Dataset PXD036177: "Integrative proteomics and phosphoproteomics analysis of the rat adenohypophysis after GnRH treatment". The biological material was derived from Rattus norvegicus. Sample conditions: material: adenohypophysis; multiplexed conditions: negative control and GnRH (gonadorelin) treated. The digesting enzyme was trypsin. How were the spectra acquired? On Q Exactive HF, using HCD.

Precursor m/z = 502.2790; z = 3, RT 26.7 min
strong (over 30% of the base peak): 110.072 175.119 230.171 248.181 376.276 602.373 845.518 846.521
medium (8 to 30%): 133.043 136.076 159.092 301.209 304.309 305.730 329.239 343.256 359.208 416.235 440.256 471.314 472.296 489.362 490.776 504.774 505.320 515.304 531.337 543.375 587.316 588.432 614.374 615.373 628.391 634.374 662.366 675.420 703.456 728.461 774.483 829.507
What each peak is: 230.171: intact tag, 175.119: y(1), 602.373: b(4), 359.208: y(3), 472.296: y(4), 587.316: y(5), 531.337: b(3)
Top hit: [TMT6plex]-TLSASTQDLSPR (fairly confident)
Modifications: a TMT 6/10/11-plex tag on the N-terminus; Error: +3.7 ppm; Intensity explained: 23%; Bond coverage: 6 of 11; Protein: Kinesin light chain 3 (Klc3, Q68G30)